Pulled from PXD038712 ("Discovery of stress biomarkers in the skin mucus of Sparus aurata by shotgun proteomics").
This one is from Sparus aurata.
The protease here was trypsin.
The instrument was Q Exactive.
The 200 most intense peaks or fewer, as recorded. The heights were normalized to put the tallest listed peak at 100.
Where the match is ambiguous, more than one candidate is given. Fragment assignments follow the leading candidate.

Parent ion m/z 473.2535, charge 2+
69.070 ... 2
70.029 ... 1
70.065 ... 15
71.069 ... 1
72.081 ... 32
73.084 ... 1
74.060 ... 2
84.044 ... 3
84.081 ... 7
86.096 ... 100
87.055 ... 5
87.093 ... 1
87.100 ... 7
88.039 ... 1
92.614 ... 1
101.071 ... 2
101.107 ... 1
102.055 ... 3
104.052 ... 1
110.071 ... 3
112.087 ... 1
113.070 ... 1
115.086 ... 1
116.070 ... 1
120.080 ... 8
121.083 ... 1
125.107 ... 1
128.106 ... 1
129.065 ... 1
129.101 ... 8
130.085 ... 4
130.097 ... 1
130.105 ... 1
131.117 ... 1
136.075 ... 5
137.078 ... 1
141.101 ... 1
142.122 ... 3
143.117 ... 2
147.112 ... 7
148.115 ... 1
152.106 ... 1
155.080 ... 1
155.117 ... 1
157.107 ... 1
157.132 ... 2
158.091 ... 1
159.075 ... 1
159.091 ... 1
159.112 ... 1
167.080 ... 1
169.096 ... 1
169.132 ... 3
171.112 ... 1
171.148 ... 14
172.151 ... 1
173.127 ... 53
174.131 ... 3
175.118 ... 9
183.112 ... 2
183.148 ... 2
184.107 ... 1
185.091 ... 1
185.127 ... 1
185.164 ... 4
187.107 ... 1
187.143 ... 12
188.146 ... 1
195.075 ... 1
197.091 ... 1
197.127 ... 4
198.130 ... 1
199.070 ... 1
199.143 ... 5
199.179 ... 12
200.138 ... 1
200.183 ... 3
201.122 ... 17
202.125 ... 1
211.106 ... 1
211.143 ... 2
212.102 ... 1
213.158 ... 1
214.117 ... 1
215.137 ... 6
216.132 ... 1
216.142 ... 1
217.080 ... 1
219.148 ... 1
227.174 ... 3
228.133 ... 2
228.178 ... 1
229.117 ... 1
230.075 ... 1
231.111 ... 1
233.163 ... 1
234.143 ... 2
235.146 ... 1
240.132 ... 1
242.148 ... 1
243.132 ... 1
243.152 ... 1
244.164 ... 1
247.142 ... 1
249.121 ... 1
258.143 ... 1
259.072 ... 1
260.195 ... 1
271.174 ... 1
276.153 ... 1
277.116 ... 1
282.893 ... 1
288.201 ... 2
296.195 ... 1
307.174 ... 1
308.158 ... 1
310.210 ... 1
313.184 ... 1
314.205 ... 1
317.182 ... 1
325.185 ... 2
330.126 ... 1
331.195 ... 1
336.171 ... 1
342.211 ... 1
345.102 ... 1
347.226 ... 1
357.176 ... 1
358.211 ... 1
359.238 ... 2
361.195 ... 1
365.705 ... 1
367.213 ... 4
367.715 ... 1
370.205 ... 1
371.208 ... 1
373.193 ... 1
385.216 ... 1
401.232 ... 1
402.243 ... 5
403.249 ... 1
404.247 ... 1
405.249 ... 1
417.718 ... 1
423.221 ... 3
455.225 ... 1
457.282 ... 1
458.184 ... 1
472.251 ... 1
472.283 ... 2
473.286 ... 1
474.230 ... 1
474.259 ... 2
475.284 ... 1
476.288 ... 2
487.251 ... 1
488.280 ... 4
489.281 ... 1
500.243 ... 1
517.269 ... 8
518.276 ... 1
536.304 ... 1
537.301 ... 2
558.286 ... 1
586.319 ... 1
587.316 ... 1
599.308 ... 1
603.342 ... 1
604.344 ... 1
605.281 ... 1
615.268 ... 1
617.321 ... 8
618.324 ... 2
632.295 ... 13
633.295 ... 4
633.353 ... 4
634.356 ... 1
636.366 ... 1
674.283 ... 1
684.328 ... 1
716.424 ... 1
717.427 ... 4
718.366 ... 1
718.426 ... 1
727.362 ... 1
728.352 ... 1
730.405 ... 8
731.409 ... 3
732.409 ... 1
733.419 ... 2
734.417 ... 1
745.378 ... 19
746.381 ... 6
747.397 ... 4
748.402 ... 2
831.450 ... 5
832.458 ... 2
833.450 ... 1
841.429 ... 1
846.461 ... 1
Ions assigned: y1 +R 175.118, y2 +L 288.201, y3 +N 402.243, y4 +D 517.269, y5 +D 632.295, y6 +L 745.378, y6^2 373.193, b2 +SL 201.122, b3 +L 314.205, y1-H2O 157.107, y1-NH3 158.091, y2-NH3 271.174, y3-NH3 385.216, y4-NH3 500.243, y5-NH3 615.268, y6-H2O 727.362, y6-NH3 728.352, y7-NH3 841.429, b2-H2O 183.112, b3-H2O 296.195, a2 173.127, internal NL-CO 200.138, internal NL 228.133, internal LD 229.117, internal DN 230.075, internal DDN 345.102, internal LDDN 458.184, imm L/I 86.096, imm N 87.055, imm D 88.039, imm R-NH3 112.087, imm L/I 13C 87.100, a2 13C 174.131, b2 13C 202.125, y3 13C 403.249, y4 13C 518.276, y5 13C 633.295, y6 13C 746.381
Possible identities: {"SLLDDNLR": 0.99}
Formula: C39H68N12O15; Theoretical neutral mass: 944.4927 Da; Intensity explained: 45%; Bond coverage: 6 of 7; Species: Sparus aurata; Observed mass: 944.492 Da
Probably mixed in: LIIQAGISK (2+), giving y1 147.112, b2 227.174, y2 234.143, y3 347.226, y4 404.247, y5 475.284, y6 603.342, y7 716.424